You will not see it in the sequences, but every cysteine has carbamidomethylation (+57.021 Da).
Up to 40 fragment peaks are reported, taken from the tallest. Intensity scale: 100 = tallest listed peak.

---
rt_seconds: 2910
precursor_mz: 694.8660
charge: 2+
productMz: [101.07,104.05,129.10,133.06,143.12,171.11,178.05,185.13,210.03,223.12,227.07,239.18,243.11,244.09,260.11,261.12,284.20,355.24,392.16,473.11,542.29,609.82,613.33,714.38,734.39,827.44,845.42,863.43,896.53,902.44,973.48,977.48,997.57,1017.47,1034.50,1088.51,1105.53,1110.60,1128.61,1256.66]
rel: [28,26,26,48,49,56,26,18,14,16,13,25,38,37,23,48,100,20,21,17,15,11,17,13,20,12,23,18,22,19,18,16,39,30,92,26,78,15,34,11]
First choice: GLLAGNEKLTMQN, very strong, 99%
PTMs: none | Calculated mass: 1387.7129 Da | Matched intensity: 80% | Bond coverage: 10 of 12 | Organism: Homo sapiens | Neutral mass: 1387.717 Da | Order taken from the database: G1-L2, K8-L9
Peak labels: 284.20 (b3+), 1034.50 (y9+), 1105.53 (y10+), 171.11 (b2+), 143.12 (a2+), 133.06 (y1+), 261.12 (y2+), 997.57 (b10+), 243.11 (y2-H2O+), 244.09 (y2-NH3+), 1128.61 (b11+), 1017.47 (y9-NH3+), 101.07 (immonium Q), 1088.51 (y10-NH3+), 104.05 (immonium M), 845.42 (y7-H2O+), 260.11 (internal MQ), 896.53 (b9+), 392.16 (y3+), 355.24 (b4+), 734.39 (y6+), 185.13 (internal LA), 863.43 (y7+), 977.48 (y8+), 1110.60 (b11-H2O+), 609.82 (y11++), 1256.66 (b12+)

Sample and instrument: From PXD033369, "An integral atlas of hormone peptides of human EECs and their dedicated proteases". Organism: Homo sapiens. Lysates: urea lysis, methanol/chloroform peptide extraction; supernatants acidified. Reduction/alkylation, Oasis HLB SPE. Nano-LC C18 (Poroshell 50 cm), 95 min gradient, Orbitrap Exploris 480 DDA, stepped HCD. Experimental condition: genotype: wild type. The experiment did not involve protease digestion of the sample. Note that the instrument was Orbitrap Exploris 480.